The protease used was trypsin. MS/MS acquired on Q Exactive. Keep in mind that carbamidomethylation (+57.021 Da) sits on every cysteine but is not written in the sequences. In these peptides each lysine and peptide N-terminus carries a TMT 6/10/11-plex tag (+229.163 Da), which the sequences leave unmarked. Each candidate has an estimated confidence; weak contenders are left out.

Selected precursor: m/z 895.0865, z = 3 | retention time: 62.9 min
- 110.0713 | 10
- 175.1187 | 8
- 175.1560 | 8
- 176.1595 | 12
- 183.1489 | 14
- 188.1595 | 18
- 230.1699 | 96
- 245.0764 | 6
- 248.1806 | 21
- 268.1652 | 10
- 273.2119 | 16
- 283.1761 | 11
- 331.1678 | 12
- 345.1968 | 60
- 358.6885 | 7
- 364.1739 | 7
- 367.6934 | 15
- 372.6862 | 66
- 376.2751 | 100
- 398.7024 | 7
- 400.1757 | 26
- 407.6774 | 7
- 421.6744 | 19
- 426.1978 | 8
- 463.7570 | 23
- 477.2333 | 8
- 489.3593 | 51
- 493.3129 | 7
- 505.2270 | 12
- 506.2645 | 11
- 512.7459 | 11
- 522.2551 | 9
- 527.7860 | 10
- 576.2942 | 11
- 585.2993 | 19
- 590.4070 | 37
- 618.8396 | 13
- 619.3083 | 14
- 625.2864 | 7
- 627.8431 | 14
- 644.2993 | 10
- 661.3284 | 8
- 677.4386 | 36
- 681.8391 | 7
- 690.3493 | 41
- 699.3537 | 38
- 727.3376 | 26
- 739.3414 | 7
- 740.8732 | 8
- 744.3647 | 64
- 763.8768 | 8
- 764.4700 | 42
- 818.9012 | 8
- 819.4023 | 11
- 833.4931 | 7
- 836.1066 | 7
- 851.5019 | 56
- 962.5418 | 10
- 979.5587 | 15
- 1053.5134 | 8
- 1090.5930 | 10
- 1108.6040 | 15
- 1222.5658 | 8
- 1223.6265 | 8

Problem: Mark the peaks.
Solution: 376.28 [y1], 489.36 [y2], 590.41 [y3], 677.44 [y4], 764.47 [y5], 851.50 [y6], 979.56 [y7], 1108.60 [y8], 1223.63 [y9], 345.20 [b1], 505.23 [b2], 661.33 [b3], 331.17 [b3^2], 421.67 [b4^2], 833.49 [y6-H2O], 962.54 [y7-NH3], 1090.59 [y8-H2O], 644.30 [b3-NH3], 744.36 [b4-H3PO4], 372.69 [b4-H3PO4^2], 506.26 [b7-H3PO4^2], 625.29 [b9-H3PO4^2], 739.34 [b11-H3PO4^2], 477.23 [a2], 245.08 [int. DE], 268.17 [int. PLG], 230.17 [cleaved tag]

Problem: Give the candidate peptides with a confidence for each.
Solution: DCRT(ph)PLGAS(ph)LDEQSSSTLK
Probability: 0.99
Also possible: none found